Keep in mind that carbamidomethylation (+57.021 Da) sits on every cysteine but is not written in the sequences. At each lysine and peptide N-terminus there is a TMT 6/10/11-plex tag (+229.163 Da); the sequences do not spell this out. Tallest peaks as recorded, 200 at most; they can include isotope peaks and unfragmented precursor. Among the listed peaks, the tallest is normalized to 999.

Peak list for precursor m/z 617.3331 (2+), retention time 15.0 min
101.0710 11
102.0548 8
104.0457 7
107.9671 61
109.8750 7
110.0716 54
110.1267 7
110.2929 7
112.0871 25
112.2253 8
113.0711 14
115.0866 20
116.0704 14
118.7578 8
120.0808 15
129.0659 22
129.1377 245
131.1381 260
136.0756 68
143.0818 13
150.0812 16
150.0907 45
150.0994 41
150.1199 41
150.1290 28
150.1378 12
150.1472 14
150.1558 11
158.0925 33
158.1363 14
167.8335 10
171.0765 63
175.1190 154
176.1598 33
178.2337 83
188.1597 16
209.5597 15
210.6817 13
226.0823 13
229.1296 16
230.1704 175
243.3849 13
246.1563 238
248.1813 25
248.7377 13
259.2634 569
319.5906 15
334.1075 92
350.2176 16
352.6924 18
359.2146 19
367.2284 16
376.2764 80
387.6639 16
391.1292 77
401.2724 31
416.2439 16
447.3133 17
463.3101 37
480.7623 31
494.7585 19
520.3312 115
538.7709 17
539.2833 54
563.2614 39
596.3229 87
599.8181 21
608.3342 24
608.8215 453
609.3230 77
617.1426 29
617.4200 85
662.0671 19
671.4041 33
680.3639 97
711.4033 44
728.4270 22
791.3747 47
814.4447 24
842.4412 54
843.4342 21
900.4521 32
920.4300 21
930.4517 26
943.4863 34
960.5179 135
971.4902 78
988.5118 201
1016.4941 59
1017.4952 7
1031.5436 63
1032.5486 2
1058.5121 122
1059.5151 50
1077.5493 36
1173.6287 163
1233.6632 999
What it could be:
* GRVEGMEAR (prob. 98%)
Mods: only the fixed ones
Theoretical neutral mass: 1232.6498 Da
Share of listed intensity explained: 52%
Bond coverage: 5 of 8
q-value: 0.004
Source protein: Elongation factor G (fusA, P80868)
Neutral mass: 1232.652 Da
Ions assigned: immonium E = 102.0548; immonium R-NH3 = 112.0871; reporter ion = 129.1377; reporter ion = 131.1381; y1-NH3 = 158.0925; y1 = 175.1190; y2-NH3 = 229.1296; tag ion = 230.1704; y2 = 246.1563; b7^2 = 494.7585; y5 = 563.2614; parent-NH3^2 = 608.8215; parent-NH3^2 isotope = 609.3230; b4 = 671.4041; b5-NH3 = 711.4033; b5 = 728.4270; y7 = 791.3747; b6-NH3 = 842.4412; y8-NH3 = 930.4517; a7 = 960.5179; b7-NH3 = 971.4902; b7 = 988.5118; parent = 1233.6632

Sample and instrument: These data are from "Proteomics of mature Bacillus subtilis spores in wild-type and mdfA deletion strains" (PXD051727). The sample was taken from Bacillus subtilis PY79. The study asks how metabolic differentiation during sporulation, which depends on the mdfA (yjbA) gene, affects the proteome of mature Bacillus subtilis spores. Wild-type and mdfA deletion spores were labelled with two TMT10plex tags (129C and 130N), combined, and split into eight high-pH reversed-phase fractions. The protein sample was treated with trypsin for digestion. Data acquired on Orbitrap Fusion.